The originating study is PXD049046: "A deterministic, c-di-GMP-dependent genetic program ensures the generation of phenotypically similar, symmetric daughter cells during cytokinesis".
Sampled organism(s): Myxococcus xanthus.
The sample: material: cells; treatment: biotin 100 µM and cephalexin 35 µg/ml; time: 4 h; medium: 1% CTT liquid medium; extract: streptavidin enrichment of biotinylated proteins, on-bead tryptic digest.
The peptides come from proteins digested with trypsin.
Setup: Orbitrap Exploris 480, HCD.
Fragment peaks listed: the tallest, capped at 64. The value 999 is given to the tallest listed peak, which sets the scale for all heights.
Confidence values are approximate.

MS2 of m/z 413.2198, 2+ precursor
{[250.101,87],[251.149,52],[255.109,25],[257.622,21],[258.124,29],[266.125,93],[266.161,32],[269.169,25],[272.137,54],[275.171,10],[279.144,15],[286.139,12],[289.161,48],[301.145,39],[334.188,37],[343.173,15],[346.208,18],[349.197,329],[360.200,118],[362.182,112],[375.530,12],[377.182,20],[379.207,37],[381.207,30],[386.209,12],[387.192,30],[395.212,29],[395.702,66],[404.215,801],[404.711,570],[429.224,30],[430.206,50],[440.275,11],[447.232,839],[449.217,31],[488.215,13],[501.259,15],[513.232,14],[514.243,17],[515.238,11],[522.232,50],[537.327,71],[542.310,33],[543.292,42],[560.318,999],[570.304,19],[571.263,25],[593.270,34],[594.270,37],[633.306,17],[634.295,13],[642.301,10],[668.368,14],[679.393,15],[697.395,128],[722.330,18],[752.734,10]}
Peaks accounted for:
mz,ion
289.161,y2 +NR
360.200,y3 +A
447.232,y4 +S
560.318,y5 +I
349.197,y6^2+ +H
266.125,b2 +QH
379.207,b3 +I
272.137,y2-17
343.173,y3-17
429.224,y4-18
430.206,y4-17
542.310,y5-18
543.292,y5-17
362.182,b3-17
449.217,b4-17
633.306,b6-18
634.295,b6-17
404.215,precursor-18^2+
404.711,precursor-17^2+
251.149,internal HI
Suggested sequence: QHISANR (99%)
PTMs: none | Molecular formula: C33H56N14O11 | Calculated monoisotopic mass: 824.4253 Da | Bonds covered: 5 of 6